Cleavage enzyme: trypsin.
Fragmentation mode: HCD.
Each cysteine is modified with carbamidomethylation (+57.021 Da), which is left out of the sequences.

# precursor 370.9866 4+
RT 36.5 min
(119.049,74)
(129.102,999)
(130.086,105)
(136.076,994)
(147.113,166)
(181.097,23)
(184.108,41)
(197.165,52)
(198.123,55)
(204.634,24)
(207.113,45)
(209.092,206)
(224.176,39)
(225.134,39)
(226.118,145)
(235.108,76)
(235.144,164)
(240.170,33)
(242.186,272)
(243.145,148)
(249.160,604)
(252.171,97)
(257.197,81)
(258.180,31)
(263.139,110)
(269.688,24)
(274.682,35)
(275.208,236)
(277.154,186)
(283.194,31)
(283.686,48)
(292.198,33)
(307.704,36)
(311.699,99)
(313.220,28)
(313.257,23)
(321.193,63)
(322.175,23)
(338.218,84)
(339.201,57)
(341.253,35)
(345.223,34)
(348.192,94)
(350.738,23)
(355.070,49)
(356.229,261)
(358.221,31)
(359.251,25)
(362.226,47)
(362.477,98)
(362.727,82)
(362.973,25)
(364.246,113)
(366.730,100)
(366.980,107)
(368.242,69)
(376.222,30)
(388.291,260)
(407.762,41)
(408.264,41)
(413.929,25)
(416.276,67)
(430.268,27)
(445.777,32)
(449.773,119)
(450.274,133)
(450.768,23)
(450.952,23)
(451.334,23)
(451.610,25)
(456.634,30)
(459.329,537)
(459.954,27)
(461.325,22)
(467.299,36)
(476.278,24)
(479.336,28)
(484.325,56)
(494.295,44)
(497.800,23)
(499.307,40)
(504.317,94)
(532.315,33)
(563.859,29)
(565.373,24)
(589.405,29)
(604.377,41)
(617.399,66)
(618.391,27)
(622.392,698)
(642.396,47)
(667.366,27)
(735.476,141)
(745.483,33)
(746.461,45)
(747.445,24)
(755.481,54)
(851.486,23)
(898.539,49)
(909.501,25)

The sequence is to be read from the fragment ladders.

The precursor at m/z 370.9866 with charge 4+ has a neutral mass of 1479.917 Da.

Starting from water plus a proton (19.018), the y series reads from the C-terminus:
y1 147.113: +128.095 = K
y2 275.208: +128.095 = K
y3 388.291: +113.083 = L/I
y4 459.329: +71.038 = A
y5 622.392: +163.063 = Y
y6 735.476: +113.084 = L/I
y7 898.539: +163.063 = Y
The last y ion falls 582.39 short of MH+, which corresponds to a gap of unknown composition

We read the b series from the N-terminus, starting from a proton (1.007):
b2 243.145: +242.138 = a gap (could be E + L/I, or K + N, in either order)
b3 356.229: +113.084 = L/I
b4 484.325: +128.096 = K
b6 746.461: +262.136 = a gap (could be V + Y, in either order)

Across the two ladders, b 484.325 to the complement of y 898.539: 99.07 = V

Result: [242.138 Da]LKVYLYALKK, incomplete where a mass is shown. Any L could be I.

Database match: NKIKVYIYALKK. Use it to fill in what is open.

Gap 242.138 -> NK (242.138)
The peptide's calculated mass is 1479.918 Da.

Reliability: firm
Peak identities: y1-H2O 129.102, y1-NH3 130.086, imm Y 136.076, y1 147.113, internal YA-CO 207.113, b2-H2O 225.134, b2-NH3 226.118, internal YA 235.108, internal VY-CO 235.144, internal KI 242.186, b2 243.145, internal YI-CO 249.160, y2-H2O 257.197, y2-NH3 258.180, internal VY 263.139, y2 275.208, internal YI 277.154, b5-H2O²⁺ 283.194, b5-NH3²⁺ 283.686, b5²⁺ 292.198, y5²⁺ 311.699, internal ALK 313.220, b3-H2O 338.218, b3-NH3 339.201, internal IKV 341.253, internal IYA 348.192, b3 356.229, precursor-NH3⁴⁺ 366.730, precursor-NH3⁴⁺ 13C 366.980, y6²⁺ 368.242, internal VYI 376.222, y3 388.291, y7²⁺ 449.773, y7²⁺ 13C 450.274, y4 459.329, b4-NH3 467.299, b4 484.325, y8²⁺ 499.307, internal IKVY 504.317, y5 622.392, y6 735.476, b6 746.461, y7 898.539